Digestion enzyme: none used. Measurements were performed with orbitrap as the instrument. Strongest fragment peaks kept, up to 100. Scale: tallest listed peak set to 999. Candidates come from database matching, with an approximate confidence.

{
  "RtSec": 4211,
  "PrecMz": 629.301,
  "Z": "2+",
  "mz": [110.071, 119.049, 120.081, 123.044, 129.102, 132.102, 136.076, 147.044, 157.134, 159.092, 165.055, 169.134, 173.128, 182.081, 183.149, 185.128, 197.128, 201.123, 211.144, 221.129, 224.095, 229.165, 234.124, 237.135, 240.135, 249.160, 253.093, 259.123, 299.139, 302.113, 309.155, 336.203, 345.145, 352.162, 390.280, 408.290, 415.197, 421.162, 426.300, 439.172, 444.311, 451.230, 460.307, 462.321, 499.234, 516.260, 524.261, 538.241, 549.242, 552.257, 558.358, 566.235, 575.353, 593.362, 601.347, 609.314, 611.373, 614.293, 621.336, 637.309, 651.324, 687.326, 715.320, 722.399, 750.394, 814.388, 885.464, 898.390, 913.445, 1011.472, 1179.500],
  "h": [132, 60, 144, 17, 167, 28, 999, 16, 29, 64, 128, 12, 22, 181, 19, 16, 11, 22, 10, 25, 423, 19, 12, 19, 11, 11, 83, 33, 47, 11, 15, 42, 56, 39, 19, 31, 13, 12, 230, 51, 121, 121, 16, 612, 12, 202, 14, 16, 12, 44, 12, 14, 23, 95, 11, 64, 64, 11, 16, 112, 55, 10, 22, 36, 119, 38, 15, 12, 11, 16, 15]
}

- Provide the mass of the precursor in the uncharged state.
  Using (m/z − 1.00728) × 2, the mass is 1256.587 Da.

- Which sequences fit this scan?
  VVHDWLYYY - 99%

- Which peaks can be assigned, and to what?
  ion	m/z
y_1+	182.081
y_2+	345.145
b_3+	336.203
b_4+	451.230
b_5+	637.309
b_6+	750.394
a_5+	609.314
a_6+	722.399
int. VHD	352.162
int. DWL	415.197
int. HDW	439.172
int. VHDW	538.241
int. HDWL	552.257
immonium H	110.071
immonium Y	136.076
immonium W	159.092

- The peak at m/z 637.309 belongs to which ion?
  The identity of the m/z 637.309 peak is b_5+: the first 5 residues (VVHDW), charge 1+.

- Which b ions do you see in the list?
  b3, b4, b5 and b6.

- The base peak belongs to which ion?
  m/z 136.076 is labelled immonium Y, which refers to the immonium ion of tyrosine.